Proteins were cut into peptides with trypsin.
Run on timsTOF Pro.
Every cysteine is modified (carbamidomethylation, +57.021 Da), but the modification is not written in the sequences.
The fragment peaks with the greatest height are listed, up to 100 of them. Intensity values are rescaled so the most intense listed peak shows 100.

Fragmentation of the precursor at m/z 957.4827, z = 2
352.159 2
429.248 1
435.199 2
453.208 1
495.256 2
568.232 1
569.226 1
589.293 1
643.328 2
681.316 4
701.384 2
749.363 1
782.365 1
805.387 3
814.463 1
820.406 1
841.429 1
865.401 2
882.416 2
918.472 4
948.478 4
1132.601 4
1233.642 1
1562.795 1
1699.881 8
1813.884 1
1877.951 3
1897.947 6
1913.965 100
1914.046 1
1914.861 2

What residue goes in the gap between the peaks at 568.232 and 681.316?
Peak-to-peak difference 113.084; matches leucine or isoleucine (L/I), residue mass 113.084.

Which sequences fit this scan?
* VDHTDLTTLLYFQGYK, 99%

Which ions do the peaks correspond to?
352.159 b3; 435.199 b4-H2O; 453.208 b4; 495.256 y4; 568.232 b5; 681.316 b6; 782.365 b7; 805.387 y6; 841.429 y14-H2O^2; 865.401 b8-H2O; 918.472 y7; 948.478 parent-H2O^2; 1132.601 y9; 1233.642 y10; 1562.795 y13; 1699.881 y14; 1913.965 parent

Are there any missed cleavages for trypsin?
There are none.

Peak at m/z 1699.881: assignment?
m/z 1699.881 is assigned as y14, that is, the last 14 residues (HTDLTTLLYFQGYK), charge 1+.

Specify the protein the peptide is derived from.
Phosphoserine phosphatase (CCNA_02182, A0A0H3C974), residues 271 to 286.

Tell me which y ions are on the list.
y4, y6, y7, y9, y10, y13 and y14.